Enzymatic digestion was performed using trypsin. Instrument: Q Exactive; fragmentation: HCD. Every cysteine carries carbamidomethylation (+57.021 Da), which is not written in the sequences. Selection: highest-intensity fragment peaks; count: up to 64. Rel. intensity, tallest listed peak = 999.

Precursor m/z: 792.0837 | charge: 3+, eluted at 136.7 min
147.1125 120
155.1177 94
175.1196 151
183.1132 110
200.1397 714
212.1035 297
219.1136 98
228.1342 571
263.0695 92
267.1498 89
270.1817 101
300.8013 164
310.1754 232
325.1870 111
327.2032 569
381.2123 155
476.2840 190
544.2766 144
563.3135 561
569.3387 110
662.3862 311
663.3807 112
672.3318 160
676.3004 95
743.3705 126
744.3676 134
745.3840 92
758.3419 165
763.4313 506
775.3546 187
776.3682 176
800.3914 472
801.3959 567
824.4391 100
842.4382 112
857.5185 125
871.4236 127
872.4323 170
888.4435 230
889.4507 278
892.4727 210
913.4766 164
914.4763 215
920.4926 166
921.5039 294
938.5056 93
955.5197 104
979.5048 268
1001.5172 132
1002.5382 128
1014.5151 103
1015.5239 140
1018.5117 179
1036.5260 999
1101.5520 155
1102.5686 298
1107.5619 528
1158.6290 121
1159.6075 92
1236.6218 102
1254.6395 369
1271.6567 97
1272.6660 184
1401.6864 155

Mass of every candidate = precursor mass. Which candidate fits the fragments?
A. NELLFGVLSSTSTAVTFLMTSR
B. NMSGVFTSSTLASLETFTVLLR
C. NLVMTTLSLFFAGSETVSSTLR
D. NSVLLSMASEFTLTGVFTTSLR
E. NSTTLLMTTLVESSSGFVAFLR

Option C, NLVMTTLSLFFAGSETVSSTLR. Matched ions (b and y): 2 for A, 1 for B, 13 for C, 3 for D and 1 for E.

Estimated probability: 99%
Peak labels: 175.1196 y1 | 476.2840 y4 | 563.3135 y5 | 662.3862 y6 | 763.4313 y7 | 892.4727 y8 | 979.5048 y9 | 1036.5260 y10 | 1107.5619 y11 | 1254.6395 y12 | 1401.6864 y13 | 228.1342 b2 | 327.2032 b3 | 1018.5117 y10-18 | 1236.6218 y12-18 | 1015.5239 y19-18^2 | 310.1754 b3-17 | 842.4382 b8-18 | 955.5197 b9-18 | 200.1397 a2 | 219.1136 FA internal
Further peaks fit a co-eluting peptide: M[Oxidation]DNSVLVLIVGLSTIGAGAYAYK [z=3] - 147.1125 y1 | 263.0695 b2 | 381.2123 y3 | 544.2766 y4 | 672.3318 y6 | 676.3004 b6 | 743.3705 y7 | 800.3914 y8 | 888.4435 b8 | 913.4766 y9 | 1101.5520 y11 | 1271.6567 y13